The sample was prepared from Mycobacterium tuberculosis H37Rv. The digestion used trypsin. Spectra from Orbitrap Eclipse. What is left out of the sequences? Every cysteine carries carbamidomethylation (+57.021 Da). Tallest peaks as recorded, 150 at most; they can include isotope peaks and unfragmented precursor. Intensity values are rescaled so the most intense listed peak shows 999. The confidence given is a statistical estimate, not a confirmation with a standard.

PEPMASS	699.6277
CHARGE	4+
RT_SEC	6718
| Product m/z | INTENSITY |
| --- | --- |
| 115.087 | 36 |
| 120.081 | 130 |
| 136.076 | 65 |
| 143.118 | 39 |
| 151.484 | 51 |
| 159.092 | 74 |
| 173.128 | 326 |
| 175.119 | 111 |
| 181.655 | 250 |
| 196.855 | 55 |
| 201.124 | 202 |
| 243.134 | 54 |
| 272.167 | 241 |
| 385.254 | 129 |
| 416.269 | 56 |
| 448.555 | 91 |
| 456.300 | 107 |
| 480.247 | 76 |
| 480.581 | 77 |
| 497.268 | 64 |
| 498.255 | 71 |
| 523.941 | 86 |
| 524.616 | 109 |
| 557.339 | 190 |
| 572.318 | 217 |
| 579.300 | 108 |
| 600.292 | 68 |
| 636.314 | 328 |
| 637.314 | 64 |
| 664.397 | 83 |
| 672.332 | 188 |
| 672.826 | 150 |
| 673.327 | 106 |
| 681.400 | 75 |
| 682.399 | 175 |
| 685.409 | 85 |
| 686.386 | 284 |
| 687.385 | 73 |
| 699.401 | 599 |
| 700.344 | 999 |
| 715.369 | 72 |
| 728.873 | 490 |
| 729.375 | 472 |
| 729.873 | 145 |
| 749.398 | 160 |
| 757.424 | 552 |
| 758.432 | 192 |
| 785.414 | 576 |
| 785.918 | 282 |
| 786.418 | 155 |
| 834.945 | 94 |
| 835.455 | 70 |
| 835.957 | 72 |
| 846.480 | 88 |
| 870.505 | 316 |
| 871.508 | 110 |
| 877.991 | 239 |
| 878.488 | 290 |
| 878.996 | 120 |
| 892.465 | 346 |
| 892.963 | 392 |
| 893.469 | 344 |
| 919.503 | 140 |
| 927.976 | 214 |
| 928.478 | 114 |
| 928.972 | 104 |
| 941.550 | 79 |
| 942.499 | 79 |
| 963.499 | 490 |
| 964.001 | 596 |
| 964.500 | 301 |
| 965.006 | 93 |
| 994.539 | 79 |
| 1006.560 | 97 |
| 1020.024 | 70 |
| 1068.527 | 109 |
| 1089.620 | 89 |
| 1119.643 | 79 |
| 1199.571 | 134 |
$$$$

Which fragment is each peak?
175.12  y1 +R
272.17  y2 +P
385.25  y3 +L
456.30  y4 +A
557.34  y5 +T
686.39  y6 +E
757.42  y7 +A
870.51  y8 +I
941.55  y9 +A
672.33  b12²⁺
448.56  b12³⁺
728.87  b13²⁺ +L
785.41  b14²⁺ +L
523.94  b14³⁺
834.95  b15²⁺ +V
892.47  b16²⁺ +D
927.98  b17²⁺ +A
963.50  b18²⁺ +A
1020.02  b19²⁺ +I
687.39  y6 isotope
729.38  b13²⁺ isotope
729.87  b13²⁺ 2nd isotope
758.43  y7 isotope
785.92  b14²⁺ isotope
786.42  b14²⁺ 2nd isotope
871.51  y8 isotope
892.96  b16²⁺ isotope
893.47  b16²⁺ 2nd isotope
928.48  b17²⁺ isotope
928.97  b17²⁺ 2nd isotope
964.00  b18²⁺ isotope
964.50  b18²⁺ 2nd isotope
965.01  b18²⁺ 3rd isotope

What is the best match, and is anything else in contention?
TRRPSVCNAAETLLVDAAIAETALPR
ID confidence: 99%

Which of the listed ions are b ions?
b12, b13, b14, b15, b16, b17, b18 and b19.

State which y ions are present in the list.
y1, y2, y3, y4, y5, y6, y7, y8 and y9.

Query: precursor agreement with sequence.
The mass error is +2.0 ppm, as the calculated m/z is 699.6263.